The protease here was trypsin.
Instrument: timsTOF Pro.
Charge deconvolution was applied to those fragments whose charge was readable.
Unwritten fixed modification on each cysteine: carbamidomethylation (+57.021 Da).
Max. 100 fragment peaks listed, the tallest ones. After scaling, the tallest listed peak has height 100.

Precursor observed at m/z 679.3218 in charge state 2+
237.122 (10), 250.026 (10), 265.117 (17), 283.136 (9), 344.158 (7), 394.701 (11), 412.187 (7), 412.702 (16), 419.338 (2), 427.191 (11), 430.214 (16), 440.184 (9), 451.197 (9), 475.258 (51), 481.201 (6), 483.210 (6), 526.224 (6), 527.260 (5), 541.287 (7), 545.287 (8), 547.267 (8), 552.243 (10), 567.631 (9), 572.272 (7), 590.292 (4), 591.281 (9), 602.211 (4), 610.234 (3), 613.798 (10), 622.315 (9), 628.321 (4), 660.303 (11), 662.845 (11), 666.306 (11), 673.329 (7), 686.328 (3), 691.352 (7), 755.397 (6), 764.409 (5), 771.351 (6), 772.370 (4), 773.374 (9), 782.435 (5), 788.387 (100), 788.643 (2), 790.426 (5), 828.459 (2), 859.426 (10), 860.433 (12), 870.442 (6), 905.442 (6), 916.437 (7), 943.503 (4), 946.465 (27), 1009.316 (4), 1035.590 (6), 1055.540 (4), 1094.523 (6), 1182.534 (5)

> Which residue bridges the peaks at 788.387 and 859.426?
It works out to 71.039, which fits alanine (A) (residue mass 71.037).

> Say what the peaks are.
{"475.258": "y4", "590.292": "y5", "788.387": "y7", "394.701": "y7^2", "859.426": "y8", "430.214": "y8^2", "946.465": "y9", "547.267": "y10^2", "265.117": "b2", "412.187": "b3", "572.272": "y5-H2O", "673.329": "y6-H2O", "771.351": "y7-NH3", "481.201": "b4-H2O", "552.243": "b5-H2O", "237.122": "a2", "527.260": "int. PTN(deam)GR"}

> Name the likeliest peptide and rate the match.
TYFSAPTN(deam)GRDK
Assignment confidence: secure

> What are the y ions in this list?
y4, y5, y7, y8, y9 and y10.